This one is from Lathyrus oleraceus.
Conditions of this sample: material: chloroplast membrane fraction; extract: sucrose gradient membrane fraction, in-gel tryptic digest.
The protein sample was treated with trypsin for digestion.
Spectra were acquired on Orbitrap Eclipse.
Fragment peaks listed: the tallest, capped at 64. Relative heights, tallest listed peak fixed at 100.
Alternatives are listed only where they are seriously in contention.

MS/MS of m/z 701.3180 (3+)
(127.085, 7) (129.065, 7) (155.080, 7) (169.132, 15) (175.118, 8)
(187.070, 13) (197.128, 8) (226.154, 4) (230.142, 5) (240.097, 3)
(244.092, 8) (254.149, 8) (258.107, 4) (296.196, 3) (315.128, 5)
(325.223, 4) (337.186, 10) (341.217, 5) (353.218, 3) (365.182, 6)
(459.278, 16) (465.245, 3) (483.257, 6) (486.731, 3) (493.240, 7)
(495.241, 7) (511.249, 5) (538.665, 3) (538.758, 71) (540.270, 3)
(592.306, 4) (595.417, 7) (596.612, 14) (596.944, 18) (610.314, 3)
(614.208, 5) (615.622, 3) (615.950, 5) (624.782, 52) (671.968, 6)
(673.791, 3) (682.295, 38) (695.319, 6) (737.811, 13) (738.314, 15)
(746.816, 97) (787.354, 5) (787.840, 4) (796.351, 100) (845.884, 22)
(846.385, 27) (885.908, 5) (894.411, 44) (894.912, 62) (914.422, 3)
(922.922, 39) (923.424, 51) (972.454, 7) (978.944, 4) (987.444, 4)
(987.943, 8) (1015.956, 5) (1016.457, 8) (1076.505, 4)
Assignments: int(GP-CO) = 127.085; b2 = 129.065; int(GP) = 155.080; int(PV-CO) = 169.132; y1 = 175.118; int(GE) = 187.070; int(PV) = 197.128; y3(2+) = 230.142; b3-H2O = 240.097; int(DQ) = 244.092; int(GPV) = 254.149; b3 = 258.107; int(PVV) = 296.196; b4 = 315.128; int(GPVV) = 353.218; y3 = 459.278; a6 = 483.257; y9-NH3(2+) = 486.731; b6-H2O = 493.240; y9(2+) = 495.241; b6 = 511.249; y10(2+) = 538.758; b7-H2O = 592.306; b7 = 610.314; y12(2+) = 624.782; y13(2+) = 682.295; precursor-H2O(3+) = 695.319; y14-H2O(2+) = 737.811; y14-H2O(2+) M+1 = 738.314; y14(2+) = 746.816; y15-NH3(2+) = 787.840; y15(2+) = 796.351; y16(2+) = 845.884; y16(2+) M+1 = 846.385; y17(2+) = 894.411; y17(2+) M+1 = 894.912; y18(2+) = 922.922; y18(2+) M+1 = 923.424; y9-NH3 = 972.454; y19(2+) = 987.444; y19(2+) M+1 = 987.943; y20(2+) = 1015.956; y20(2+) M+1 = 1016.457; y10 = 1076.505
Match: AGEGPVVEDGDSPSSGSDQRR, 0.99
Calculated mass: 2100.9308 Da | Precursor mass error: +0.6 ppm | Matched intensity: 88% | Source protein: ATP-dependent zinc metalloprotease FTSH 9 (KIW84_054568, A0A9D4WTE8) | Position in protein: 79-99 | Neutral mass: 2100.932 Da | Order taken from the database: G10-D11, P13-D18, Q19-R20